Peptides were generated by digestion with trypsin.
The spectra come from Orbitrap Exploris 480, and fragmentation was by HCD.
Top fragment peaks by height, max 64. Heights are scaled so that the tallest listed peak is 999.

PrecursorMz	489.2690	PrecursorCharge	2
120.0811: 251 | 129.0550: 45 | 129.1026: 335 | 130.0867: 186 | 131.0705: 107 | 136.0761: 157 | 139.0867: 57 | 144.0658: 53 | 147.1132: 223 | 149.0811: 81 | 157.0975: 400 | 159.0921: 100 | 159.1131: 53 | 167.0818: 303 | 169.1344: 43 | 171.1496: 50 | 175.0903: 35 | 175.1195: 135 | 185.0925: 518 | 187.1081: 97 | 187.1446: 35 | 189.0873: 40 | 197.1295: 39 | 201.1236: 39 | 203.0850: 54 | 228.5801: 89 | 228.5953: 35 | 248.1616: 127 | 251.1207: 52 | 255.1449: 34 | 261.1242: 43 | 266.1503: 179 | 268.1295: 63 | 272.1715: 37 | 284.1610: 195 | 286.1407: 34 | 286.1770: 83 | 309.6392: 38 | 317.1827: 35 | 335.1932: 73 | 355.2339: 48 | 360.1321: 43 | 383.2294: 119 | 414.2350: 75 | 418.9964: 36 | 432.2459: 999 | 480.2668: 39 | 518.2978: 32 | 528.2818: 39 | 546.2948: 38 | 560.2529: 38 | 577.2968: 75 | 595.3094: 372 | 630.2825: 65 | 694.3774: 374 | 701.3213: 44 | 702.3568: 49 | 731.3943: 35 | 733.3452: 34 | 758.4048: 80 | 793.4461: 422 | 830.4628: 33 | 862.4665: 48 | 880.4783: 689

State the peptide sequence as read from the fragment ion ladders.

At charge 2+, a precursor m/z of 489.2690 gives a neutral mass of 976.523 Da.

y-ion ladder, read starting at the C-terminus, from H2O plus a proton (19.018):
y1 147.1132: +128.0954 = K
y2 248.1616: +101.0484 = T
y3 335.1932: +87.0316 = S
y4 432.2459: +97.0527 = P
y5 595.3094: +163.0635 = Y
y6 694.3774: +99.0680 = V
y7 793.4461: +99.0687 = V
y8 880.4783: +87.0322 = S
Intact peptide (MH+) less the final y ion: 97.05 = P

The b ions, taken from the N-terminus, build up from a proton (1.007):
b2 185.0925: +184.0852 = maybe P + S; order not shown
b3 284.1610: +99.0685 = V
b4 383.2294: +99.0684 = V
b5 546.2948: +163.0654 = Y

The peptide assignment is PSVVYPSTK, for which the calculated mass is 976.523 Da.

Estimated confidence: 0.99
Fragment matches:
y(1)	147.11
y(2)	248.16
y(3)	335.19
y(4)	432.25
y(5)	595.31
y(6)	694.38
y(7)	793.45
y(8)	880.48
b(2)	185.09
b(3)	284.16
b(4)	383.23
b(5)	546.29
y(1)-H2O	129.10
y(1)-NH3	130.09
y(3)-H2O	317.18
y(4)-H2O	414.24
y(5)-H2O	577.30
y(8)-H2O	862.47
b(2)-H2O	167.08
b(3)-H2O	266.15
b(5)-H2O	528.28
a(2)	157.10
a(4)	355.23
a(5)	518.30
prec-H2O^2+	480.27
int. SV-CO	159.11
int. SV	187.11
int. ST	189.09
int. YP	261.12
int. PST-H2O	268.13
int. PST	286.14
int. SVV	286.18
imm(Y)	136.08